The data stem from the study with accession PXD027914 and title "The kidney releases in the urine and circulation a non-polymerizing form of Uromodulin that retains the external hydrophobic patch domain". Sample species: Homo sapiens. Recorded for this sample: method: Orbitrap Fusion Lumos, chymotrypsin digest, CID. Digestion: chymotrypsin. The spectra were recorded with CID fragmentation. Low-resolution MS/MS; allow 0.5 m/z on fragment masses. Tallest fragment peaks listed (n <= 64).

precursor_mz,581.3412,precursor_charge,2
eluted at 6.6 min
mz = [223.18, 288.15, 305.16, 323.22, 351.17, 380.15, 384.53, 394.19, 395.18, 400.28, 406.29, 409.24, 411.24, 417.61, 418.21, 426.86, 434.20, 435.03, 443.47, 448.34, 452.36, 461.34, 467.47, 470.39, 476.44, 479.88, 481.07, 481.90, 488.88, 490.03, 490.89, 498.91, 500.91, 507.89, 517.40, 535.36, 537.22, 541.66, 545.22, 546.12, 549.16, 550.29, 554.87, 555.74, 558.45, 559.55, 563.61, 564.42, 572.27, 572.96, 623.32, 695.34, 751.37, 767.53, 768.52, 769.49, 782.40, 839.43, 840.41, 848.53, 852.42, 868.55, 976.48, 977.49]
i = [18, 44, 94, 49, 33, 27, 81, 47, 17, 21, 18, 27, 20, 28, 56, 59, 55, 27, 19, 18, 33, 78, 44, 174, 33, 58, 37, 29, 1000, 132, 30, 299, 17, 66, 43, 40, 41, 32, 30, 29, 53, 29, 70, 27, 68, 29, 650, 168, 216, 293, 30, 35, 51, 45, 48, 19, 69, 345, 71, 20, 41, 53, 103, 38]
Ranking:
#1 KGKAQKQVQF (98%)
Mods: none
Elemental formula: C52H88N16O14
Precursor error: +1.1 ppm
Bond coverage: 4 of 9
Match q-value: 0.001
Protein: FRAS1-related extracellular matrix protein 2 (FREM2, Q5SZK8)
Organism: Homo sapiens
Order not shown by the fragments: K1-G2, A4-V8
Fragment assignments:
y8^2: 488.88
b9^2: 498.91
p-H2O^2: 572.27
b6-H2O: 623.32
b7-H2O: 751.37
y7: 848.53
b8: 868.55
y8: 976.48
y8 iso1: 977.49